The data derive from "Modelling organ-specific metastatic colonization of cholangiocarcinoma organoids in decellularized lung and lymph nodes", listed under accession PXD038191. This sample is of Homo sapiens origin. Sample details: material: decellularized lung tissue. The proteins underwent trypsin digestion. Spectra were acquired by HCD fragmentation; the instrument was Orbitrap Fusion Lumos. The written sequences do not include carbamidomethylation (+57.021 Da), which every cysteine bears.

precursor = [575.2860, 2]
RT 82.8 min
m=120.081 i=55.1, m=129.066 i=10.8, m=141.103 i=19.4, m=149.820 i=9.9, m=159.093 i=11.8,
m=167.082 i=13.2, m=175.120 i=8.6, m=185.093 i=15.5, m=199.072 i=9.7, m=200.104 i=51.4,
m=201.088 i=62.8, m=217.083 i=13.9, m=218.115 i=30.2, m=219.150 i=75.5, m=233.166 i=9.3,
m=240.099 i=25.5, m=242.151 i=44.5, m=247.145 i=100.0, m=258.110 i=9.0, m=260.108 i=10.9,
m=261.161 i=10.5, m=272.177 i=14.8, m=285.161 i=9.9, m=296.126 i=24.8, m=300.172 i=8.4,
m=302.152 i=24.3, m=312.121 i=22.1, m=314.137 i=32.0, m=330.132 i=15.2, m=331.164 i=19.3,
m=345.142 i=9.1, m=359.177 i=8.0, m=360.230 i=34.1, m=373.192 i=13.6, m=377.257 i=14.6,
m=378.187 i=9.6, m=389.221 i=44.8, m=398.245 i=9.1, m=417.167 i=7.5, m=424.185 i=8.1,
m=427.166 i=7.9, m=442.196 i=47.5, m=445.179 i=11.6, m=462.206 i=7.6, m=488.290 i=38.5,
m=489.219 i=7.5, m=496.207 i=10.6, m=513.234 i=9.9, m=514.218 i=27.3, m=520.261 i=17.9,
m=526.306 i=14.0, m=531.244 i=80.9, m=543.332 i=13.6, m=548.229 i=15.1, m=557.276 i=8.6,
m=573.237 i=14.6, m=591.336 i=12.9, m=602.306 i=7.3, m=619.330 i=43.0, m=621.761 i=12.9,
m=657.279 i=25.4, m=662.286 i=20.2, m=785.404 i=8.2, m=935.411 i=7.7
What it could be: {"VFLQMPSEQA": "99%"}
Formula: C51H80N12O16S
Share of listed intensity explained: 75%
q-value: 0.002
From protein: Collagen alpha-1(VIII) chain (COL8A1, P27658)
Observed mass: 1148.557 Da
Cleavage: one end was not made by the enzyme
Order taken from the database: V1-F2, P6-E8, Q9-A10
Interpreted peaks: immonium F = 120.081 | internal PS-H2O = 167.082 | internal PS = 185.093 | internal SE-H2O = 199.072 | y2-H2O+ = 200.104 | y2-NH3+ = 201.088 | internal SE = 217.083 | y2+ = 218.115 | a2+ = 219.150 | internal FL-CO = 233.166 | internal EQ-H2O = 240.099 | internal LQ = 242.151 | b2+ = 247.145 | internal EQ = 258.110 | internal QM = 260.108 | internal FL = 261.161 | internal PSE-H2O = 296.126 | internal PSE = 314.137 | y3-NH3+ = 330.132 | internal SEQ = 345.142 | b3+ = 360.230 | internal LQM = 373.192 | internal FLQ = 389.221 | y4-NH3+ = 417.167 | internal PSEQ = 442.196 | internal MPSE = 445.179 | b4+ = 488.290 | y5-H2O+ = 513.234 | y5-NH3+ = 514.218 | internal FLQM = 520.261 | y5+ = 531.244 | a5+ = 591.336 | b5-NH3+ = 602.306 | b5+ = 619.330 | y6+ = 662.286 | b7-H2O+ = 785.404